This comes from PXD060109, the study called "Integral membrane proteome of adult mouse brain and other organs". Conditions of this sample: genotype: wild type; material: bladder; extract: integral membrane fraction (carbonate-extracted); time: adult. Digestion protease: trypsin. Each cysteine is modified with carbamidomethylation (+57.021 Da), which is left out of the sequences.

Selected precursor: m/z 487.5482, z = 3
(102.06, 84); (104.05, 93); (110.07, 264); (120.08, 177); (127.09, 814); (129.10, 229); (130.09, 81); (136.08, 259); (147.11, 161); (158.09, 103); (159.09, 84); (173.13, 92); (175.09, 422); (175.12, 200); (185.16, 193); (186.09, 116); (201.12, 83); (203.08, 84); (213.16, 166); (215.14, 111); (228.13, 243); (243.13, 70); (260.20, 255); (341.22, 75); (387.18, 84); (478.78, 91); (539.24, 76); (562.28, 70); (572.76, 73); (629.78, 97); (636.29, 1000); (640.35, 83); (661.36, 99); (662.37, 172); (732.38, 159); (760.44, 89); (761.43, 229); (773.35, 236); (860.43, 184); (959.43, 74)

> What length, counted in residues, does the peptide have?
12 residues long.

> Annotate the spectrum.
175.12	y1 +R
539.24	y4 +GCF
636.29	y5 +P
773.35	y6 +H
387.18	y6++
959.43	y7 +W
572.76	y9++ +AN
629.78	y10++ +N
203.08	b2 +AM
158.09	y1-NH3
175.09	a2
186.09	int. NA
104.05	Imm-M
110.07	Imm-H
120.08	Imm-F
159.09	Imm-W

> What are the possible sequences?
1. AMNANWHPGCFR - very high

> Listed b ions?
b2.

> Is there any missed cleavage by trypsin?
There are none.